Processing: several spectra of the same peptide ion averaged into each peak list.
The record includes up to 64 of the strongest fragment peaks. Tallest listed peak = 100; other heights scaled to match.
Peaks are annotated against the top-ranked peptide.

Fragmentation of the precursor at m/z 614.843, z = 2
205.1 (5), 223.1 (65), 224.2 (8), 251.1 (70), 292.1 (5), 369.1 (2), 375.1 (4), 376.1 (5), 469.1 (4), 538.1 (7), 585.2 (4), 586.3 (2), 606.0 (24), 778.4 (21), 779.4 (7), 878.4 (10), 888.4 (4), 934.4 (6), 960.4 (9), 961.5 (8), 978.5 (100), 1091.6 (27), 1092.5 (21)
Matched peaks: 223.1: a2, 251.1: b2, 469.1: y4-H2O, 606.0: precursor-H2O++, 778.4: y6, 779.4: y6 isotope, 960.4: y8-H2O, 978.5: y8, 1091.6: y9, 1092.5: y9 isotope
Ranking:
- HLTVYQAIQR (high)
Modified residues: none
Formula: C55H89N17O15
Monoisotopic mass: 1227.6724 Da
Share of listed intensity explained: 83%
Backbone bonds with an ion: 3 of 9

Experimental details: Sample source (organism): Zea mays. Fragmentation was done with HCD. Fragments were measured at unit resolution, so match them within 0.5 m/z.